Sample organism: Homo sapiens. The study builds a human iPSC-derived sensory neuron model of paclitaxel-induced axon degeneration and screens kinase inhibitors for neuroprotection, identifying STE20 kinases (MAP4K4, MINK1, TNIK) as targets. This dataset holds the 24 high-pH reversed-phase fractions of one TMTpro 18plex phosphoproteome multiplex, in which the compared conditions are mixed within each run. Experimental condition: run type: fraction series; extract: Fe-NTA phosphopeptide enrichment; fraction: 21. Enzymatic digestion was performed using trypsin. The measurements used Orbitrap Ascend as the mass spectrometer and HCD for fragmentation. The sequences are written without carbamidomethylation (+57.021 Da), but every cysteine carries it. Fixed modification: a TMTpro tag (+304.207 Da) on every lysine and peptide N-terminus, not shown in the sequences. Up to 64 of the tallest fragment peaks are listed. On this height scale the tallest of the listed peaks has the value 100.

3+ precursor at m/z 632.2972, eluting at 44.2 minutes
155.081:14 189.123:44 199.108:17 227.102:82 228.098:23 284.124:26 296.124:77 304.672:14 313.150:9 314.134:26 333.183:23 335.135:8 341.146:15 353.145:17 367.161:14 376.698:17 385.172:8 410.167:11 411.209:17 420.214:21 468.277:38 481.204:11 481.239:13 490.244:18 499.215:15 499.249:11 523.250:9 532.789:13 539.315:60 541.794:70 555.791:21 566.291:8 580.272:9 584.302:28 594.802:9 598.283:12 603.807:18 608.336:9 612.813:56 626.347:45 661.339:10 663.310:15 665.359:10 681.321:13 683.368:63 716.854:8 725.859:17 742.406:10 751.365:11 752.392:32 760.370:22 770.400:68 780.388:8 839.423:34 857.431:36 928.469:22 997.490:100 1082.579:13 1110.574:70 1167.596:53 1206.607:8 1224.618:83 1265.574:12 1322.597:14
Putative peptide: YASGSSAS(ph)LGGPESAVA, 99%
PTMs: phosphorylation on S8 | Molecular formula: C71[13C]7H125N18[15N]2O32P | Mass error: +0.8 ppm | Intensity explained: 63% | From protein: Plectin (PLEC, Q15149) | Protein's organism: Homo sapiens | Measured neutral mass: 1893.870 Da | Residues whose order the peaks leave open: S8-G10, P12-A15, V16-A17
Fragment ions:
155.081,int(GP)
189.123,y2
199.108,int(PE-CO)
227.102,int(PE)
284.124,int(GPE)
296.124,int(PES-H2O)
314.134,int(PES)
341.146,int(GGPE)
385.172,int(PESA)
468.277,b1
539.315,b2
608.336,b3-H2O
626.347,b3
665.359,b4-H2O
683.368,b4
742.406,a5
752.392,b5-H2O
770.400,b5
839.423,b6-H2O
857.431,b6
928.469,b7
997.490,b8-H3PO4
1110.574,b9-H3PO4
1167.596,b10-H3PO4
1224.618,b11-H3PO4
1265.574,b10
1322.597,b11